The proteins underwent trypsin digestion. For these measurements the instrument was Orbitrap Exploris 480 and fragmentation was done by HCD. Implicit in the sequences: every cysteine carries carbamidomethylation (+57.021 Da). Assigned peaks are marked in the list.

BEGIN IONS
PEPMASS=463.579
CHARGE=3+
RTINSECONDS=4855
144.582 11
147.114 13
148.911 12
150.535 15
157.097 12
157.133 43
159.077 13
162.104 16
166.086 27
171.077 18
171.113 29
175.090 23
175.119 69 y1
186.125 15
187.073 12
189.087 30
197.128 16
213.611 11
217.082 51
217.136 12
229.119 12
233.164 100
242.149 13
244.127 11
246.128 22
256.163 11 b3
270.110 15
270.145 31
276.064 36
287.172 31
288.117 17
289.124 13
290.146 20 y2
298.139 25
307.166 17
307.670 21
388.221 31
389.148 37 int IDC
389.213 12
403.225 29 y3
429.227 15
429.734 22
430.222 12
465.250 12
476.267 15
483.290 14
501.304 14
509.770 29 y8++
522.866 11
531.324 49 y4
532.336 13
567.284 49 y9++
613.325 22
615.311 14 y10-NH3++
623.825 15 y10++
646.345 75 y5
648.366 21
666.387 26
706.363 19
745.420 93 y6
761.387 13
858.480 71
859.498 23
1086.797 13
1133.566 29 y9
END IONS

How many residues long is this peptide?
A total of 12 residues.

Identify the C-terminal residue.
R, that is, arginine.

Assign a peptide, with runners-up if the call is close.
AAIDCLVDKLDR
Chance of being right: 99%

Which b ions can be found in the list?
b3.

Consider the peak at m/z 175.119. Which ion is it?
The signal at m/z 175.119 is annotated y1: the last residue (R), charge 1+.